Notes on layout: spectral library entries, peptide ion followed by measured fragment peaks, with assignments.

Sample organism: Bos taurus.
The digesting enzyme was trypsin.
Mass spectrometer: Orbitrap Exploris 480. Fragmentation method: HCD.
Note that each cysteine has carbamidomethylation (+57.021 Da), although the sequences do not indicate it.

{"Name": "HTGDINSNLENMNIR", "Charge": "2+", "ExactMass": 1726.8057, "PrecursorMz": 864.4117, "mzs": [110.071, 120.081, 126.055, 129.102, 136.076, 138.055, 144.065, 156.076, 166.097, 168.066, 173.128, 175.119, 186.076, 194.092, 195.087, 201.123, 204.087, 211.119, 239.114, 274.103, 393.152, 402.246, 411.162, 496.251, 524.246, 638.287, 647.329, 757.312, 771.342, 776.373, 777.353, 786.349, 818.875, 824.877, 825.380, 833.390, 833.883, 834.384, 839.883, 840.388, 846.396, 846.892, 848.886, 849.393, 854.892, 855.402, 889.456, 969.440, 1003.499, 1026.484, 1081.484, 1090.533, 1098.481, 1113.520, 1187.546, 1204.573, 1211.562, 1317.659, 1432.681, 1472.679, 1489.707, 1572.741, 1590.754, 1600.742], "intensities": [100, 4, 15, 12, 9, 22, 6, 5, 7, 8, 8, 19, 7, 4, 11, 6, 16, 11, 48, 7, 9, 5, 19, 5, 8, 7, 15, 7, 8, 12, 8, 48, 6, 7, 10, 10, 16, 24, 6, 9, 12, 17, 9, 23, 6, 94, 10, 7, 12, 5, 4, 20, 5, 14, 4, 38, 4, 25, 8, 4, 61, 6, 36, 10], "label": ["H immonium", "", "", "", "", "", "", "", "", "", "", "y1", "", "", "", "", "", "a2", "b2", "internal-TGD", "b4-H2O", "y3", "b4", "a5", "b5", "b6", "y5", "", "", "y6", "b14++", "", "", "", "", "", "", "", "", "", "", "", "", "", "", "prec-H2O++", "y7", "", "y8", "", "b10", "y9", "", "", "y10-NH3", "y10", "", "y11", "y12", "y13-NH3", "y13", "y14-H2O", "y14", ""]}
P(correct): 99%

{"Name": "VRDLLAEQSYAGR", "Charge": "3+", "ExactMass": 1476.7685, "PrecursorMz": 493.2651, "mzs": [110.071, 115.087, 120.081, 129.066, 129.102, 130.086, 133.043, 136.076, 143.118, 147.113, 155.081, 158.060, 166.086, 171.113, 175.086, 175.119, 179.048, 185.165, 213.160, 215.139, 219.149, 228.134, 232.140, 233.113, 233.165, 237.123, 247.144, 261.160, 281.149, 303.178, 348.115, 360.228, 362.112, 377.155, 380.182, 385.664, 396.229, 408.664, 424.184, 426.689, 428.689, 435.196, 458.199, 460.751, 466.241, 484.288, 484.712, 511.251, 516.266, 525.273, 534.267, 553.273, 569.378, 580.788, 589.795, 597.372, 629.326, 633.310, 640.415, 664.308, 668.411, 681.331, 703.371, 797.451], "intensities": [8, 6, 46, 5, 26, 5, 6, 26, 22, 7, 5, 7, 8, 5, 5, 16, 5, 8, 14, 5, 8, 5, 5, 63, 90, 9, 15, 100, 10, 11, 6, 7, 12, 5, 6, 6, 11, 5, 7, 5, 9, 11, 12, 11, 9, 10, 5, 5, 8, 29, 7, 20, 6, 9, 12, 16, 17, 10, 6, 6, 15, 10, 5, 11], "label": ["", "", "b2-NH3++", "", "", "", "", "Y immonium", "", "", "", "", "", "", "", "y1", "", "", "", "", "", "", "y2", "", "", "", "", "", "", "y3", "", "", "", "", "", "", "", "", "", "", "", "", "", "", "y4", "b4", "", "", "", "", "", "y5", "a5", "", "", "b5", "", "", "a6", "y6-NH3", "b6", "y6", "", "b7"]}
P(correct): 99%

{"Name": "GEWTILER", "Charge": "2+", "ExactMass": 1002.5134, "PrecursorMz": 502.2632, "mzs": [110.071, 120.081, 127.087, 129.102, 130.065, 136.076, 141.066, 143.118, 147.112, 149.045, 155.081, 157.133, 159.077, 159.091, 167.056, 173.128, 175.119, 183.149, 185.128, 187.071, 201.123, 211.144, 229.118, 230.150, 233.165, 242.150, 249.123, 252.134, 258.144, 261.159, 268.165, 288.203, 299.061, 304.162, 307.186, 337.223, 344.977, 365.218, 371.721, 377.218, 400.719, 417.245, 459.259, 460.263, 484.292, 512.285, 513.291, 516.320, 517.282, 530.329, 587.354, 588.360, 596.332, 613.373, 614.334, 631.377, 644.373, 645.380, 650.360, 741.429, 742.432, 776.429, 817.455, 820.467], "intensities": [4, 100, 4, 77, 9, 37, 8, 6, 5, 4, 18, 8, 11, 43, 4, 4, 20, 9, 8, 7, 28, 6, 9, 7, 50, 4, 4, 9, 6, 8, 7, 7, 10, 4, 12, 13, 4, 10, 5, 6, 4, 15, 8, 8, 7, 6, 8, 4, 5, 16, 4, 5, 5, 37, 21, 29, 5, 8, 5, 11, 21, 8, 13, 9], "label": ["", "", "", "", "", "", "", "", "", "", "", "", "a2", "W immonium", "", "", "y1", "", "", "b2", "", "", "", "", "", "", "", "", "", "", "", "", "", "y2", "y5-H2O++", "", "", "", "", "", "y6-NH3++", "y3", "", "", "", "", "", "", "", "y4", "", "", "", "y5-H2O", "", "y5", "", "", "", "", "", "", "y6", ""]}
P(correct): 99%

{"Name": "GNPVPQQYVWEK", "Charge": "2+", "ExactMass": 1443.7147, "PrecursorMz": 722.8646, "mzs": [110.071, 115.086, 119.729, 120.081, 127.050, 129.102, 130.086, 136.076, 143.118, 147.113, 155.045, 159.091, 169.133, 172.072, 173.128, 175.119, 191.117, 197.128, 215.139, 219.113, 226.118, 233.165, 240.134, 241.129, 243.132, 252.098, 258.144, 269.124, 276.154, 323.171, 340.198, 348.155, 351.166, 354.177, 368.192, 391.197, 462.234, 489.246, 517.240, 530.758, 539.272, 561.303, 588.314, 599.280, 616.309, 652.346, 753.405, 774.391, 802.387, 836.426, 838.450, 852.426, 868.431, 883.342, 902.974, 931.431, 963.459, 980.483, 999.491, 1060.514, 1077.536, 1176.604, 1184.508, 1273.661], "intensities": [4, 8, 3, 10, 8, 8, 4, 10, 4, 8, 6, 3, 61, 24, 3, 4, 3, 16, 3, 5, 21, 4, 4, 17, 4, 7, 4, 43, 4, 6, 14, 3, 7, 17, 6, 4, 11, 4, 20, 6, 32, 8, 6, 3, 20, 3, 4, 4, 10, 3, 4, 11, 3, 6, 4, 8, 3, 7, 4, 3, 100, 4, 4, 5], "label": ["", "", "", "", "", "y1-H2O", "y1-NH3", "Y immonium", "", "y1", "b2-NH3", "W immonium", "internal-PV-CO", "b2", "", "", "", "internal-PV", "", "", "internal-PQ", "", "", "a3", "", "b3-NH3", "y2-H2O", "b3", "y2", "", "a4", "", "b4-NH3", "internal-PQQ", "b4", "internal-QYV", "y3", "", "internal-PQQY", "y8-NH3++", "y8++", "y4", "", "", "internal-PQQYV", "", "", "", "internal-PQQYVW", "", "", "y6", "", "", "", "", "y7-NH3", "y7", "", "y8-NH3", "y8", "y9", "", "y10"]}
P(correct): 99%